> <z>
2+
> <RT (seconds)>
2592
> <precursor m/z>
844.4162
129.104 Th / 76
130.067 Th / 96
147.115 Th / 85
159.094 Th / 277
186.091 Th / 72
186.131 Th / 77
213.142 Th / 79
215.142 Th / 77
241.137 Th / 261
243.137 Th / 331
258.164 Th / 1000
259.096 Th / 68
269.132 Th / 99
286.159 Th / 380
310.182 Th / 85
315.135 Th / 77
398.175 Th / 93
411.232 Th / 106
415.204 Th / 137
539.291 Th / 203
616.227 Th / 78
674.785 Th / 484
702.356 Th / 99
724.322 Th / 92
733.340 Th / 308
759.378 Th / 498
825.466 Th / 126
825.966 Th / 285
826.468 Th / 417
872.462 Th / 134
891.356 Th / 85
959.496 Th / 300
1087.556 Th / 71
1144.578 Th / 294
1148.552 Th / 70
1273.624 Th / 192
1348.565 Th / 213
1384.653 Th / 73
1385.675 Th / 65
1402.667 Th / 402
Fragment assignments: y1+ at 147.115, y2+ at 310.182, y3+ at 411.232, y5+ at 539.291, y6+ at 702.356, y7+ at 759.378, y8+ at 872.462, y9+ at 959.496, y10+ at 1087.556, y11+ at 1144.578, y12+ at 1273.624, y13+ at 1402.667, b2+ at 286.159, b3+ at 415.204, y1-H2O+ at 129.104, y13-H2O+ at 1384.653, a2+ at 258.164, int. GQ at 186.091, int. EE at 259.096, int. EGQ at 315.135, Imm-W at 159.094
Putative peptide: WVEEGQSIGYGATYK 0.99
Formula: C77H110N18O25 | Precursor error: +17.1 ppm | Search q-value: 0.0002 | Observed mass: 1686.818 Da | Residues whose order the peaks leave open: W1-V2, G11-A12

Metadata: Protein cleavage by trypsin. The mass spectrometer used was Q Exactive HF-X, with HCD as the fragmentation method.